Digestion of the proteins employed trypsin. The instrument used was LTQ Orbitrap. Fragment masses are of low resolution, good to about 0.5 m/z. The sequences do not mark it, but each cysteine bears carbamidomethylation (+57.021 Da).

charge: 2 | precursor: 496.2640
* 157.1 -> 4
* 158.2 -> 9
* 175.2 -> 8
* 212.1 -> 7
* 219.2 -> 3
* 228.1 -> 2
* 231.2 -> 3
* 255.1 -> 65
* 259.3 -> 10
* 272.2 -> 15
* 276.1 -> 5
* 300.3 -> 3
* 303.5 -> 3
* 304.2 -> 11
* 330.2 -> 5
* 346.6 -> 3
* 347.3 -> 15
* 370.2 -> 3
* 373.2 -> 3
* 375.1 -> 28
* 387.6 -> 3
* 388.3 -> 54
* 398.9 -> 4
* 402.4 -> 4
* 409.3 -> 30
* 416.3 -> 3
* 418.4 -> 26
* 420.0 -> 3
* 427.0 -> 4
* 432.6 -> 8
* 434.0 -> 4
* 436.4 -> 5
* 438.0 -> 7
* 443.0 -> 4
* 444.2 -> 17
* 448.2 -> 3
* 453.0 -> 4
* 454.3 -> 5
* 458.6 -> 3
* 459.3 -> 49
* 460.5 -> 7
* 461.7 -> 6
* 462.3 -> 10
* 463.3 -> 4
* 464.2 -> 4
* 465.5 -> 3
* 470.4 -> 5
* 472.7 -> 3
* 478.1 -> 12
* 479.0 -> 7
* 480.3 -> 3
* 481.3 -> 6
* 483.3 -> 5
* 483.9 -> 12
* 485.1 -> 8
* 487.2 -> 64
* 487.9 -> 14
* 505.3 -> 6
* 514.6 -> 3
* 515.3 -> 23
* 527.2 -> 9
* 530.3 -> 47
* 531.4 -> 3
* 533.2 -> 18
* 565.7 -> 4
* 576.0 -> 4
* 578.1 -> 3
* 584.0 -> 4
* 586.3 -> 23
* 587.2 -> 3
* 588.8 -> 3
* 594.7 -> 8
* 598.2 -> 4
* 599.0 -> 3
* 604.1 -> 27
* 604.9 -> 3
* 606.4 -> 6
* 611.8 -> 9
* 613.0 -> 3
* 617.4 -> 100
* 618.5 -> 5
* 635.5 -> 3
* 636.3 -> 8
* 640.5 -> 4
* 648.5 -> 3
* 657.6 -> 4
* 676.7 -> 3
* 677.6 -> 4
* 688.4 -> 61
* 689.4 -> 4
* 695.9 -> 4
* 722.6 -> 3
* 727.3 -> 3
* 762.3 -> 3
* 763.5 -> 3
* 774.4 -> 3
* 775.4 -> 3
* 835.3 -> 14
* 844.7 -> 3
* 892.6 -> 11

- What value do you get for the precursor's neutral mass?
  In daltons, 990.513, from (m/z − 1.00728) × 2.

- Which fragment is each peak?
  157.1  b2
276.1  a3
304.2  b3
347.3  a4
375.1  b4
388.3  y4
418.4  y9(2+)
444.2  b5-18
459.3  y5
462.3  b5
487.2  precursor-18(2+)
515.3  b6-18
530.3  y6
531.4  y6+i
533.2  b6
586.3  b7-18
587.2  b7-18+i
604.1  b7
604.9  b7+i
617.4  y7
618.5  y7+i
688.4  y8
689.4  y8+i
835.3  y9
892.6  y10

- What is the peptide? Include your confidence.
  1. VGFASAAPGSK 0.99